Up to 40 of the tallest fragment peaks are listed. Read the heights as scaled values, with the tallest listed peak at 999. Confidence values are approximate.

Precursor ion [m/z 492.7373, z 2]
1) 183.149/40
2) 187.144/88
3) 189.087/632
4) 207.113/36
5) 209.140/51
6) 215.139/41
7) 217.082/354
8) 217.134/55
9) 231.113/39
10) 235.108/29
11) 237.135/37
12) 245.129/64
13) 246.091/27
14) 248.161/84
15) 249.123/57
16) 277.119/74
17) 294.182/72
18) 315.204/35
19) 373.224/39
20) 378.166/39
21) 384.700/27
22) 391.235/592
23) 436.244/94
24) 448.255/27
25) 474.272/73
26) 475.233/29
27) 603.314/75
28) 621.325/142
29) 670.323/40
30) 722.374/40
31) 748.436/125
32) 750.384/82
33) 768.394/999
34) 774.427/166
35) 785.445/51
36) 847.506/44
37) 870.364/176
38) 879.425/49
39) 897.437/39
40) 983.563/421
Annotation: {"294.18": "y2 +FK", "391.24": "y3 +P", "621.33": "y5 +ET", "768.39": "y6 +F", "384.70": "y6^2", "897.44": "y7 +E", "217.08": "b2 +SE", "373.22": "y3-18", "474.27": "y4-18", "603.31": "y5-18", "750.38": "y6-18", "879.43": "y7-18", "189.09": "a2", "217.13": "PF-28 internal", "245.13": "PF internal", "249.12": "EF-28 internal", "277.12": "EF internal", "378.17": "FET internal"}
Interpretation: SEFETPFK
Assignment confidence: near certain
Close rivals: nothing close
Modified residues: none
Molecular formula: C46H65N9O15
Error: +0.0 ppm
Share of listed intensity explained: 67%
Backbone bonds with an ion: 5 of 7
Protein's organism: Saccharomyces cerevisiae
Measured neutral mass: 983.460 Da
Order taken from the database: E4-T5, F7-K8

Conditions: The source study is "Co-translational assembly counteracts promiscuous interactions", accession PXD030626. Biological source: Saccharomyces cerevisiae. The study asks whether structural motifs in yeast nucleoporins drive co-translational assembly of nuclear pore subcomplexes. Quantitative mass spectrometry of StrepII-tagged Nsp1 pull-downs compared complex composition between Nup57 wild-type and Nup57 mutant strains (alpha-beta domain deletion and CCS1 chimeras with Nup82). Recorded for this sample: material: affinity pull-down eluate. Proteins were cut into peptides with trypsin. Run on Orbitrap Fusion Lumos. Multiply charged fragments may be listed at their singly charged m/z, since the data were charge-deconvoluted.